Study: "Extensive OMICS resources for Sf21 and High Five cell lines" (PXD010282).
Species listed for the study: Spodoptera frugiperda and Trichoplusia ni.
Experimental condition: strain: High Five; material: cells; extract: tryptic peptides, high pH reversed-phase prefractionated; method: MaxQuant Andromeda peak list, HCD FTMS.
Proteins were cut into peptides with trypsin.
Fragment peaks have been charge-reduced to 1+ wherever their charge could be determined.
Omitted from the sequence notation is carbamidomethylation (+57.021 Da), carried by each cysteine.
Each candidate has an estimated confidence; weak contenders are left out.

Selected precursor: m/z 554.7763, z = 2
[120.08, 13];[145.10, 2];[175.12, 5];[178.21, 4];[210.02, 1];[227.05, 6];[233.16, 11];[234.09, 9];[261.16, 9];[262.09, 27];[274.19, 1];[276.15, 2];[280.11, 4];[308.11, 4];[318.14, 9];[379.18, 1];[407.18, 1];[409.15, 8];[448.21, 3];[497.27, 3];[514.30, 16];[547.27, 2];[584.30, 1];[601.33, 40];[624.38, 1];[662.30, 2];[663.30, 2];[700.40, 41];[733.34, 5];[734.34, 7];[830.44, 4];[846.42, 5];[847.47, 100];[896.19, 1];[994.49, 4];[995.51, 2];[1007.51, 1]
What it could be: {"TCFVSPLER": "99%"}
PTMs: only the fixed ones | Monoisotopic mass: 1107.5383 Da | Error: -0.2 ppm | Backbone bonds with an ion: 5 of 8 | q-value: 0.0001 | From protein: Actin-related protein 10 (LOC113499376, A0A7E5W4U8) | Location: 200-208 | Precursor neutral mass: 1107.538 Da
Labelled peaks:
847.47,y7
700.40,y6
601.33,y5
262.09,b2
514.30,y4
120.08,imm F
234.09,a2
409.15,b3
175.12,y1
280.11,int CF-28
308.11,int CF
830.44,y7-17
497.27,y4-17
407.18,int CFV
584.30,y5-17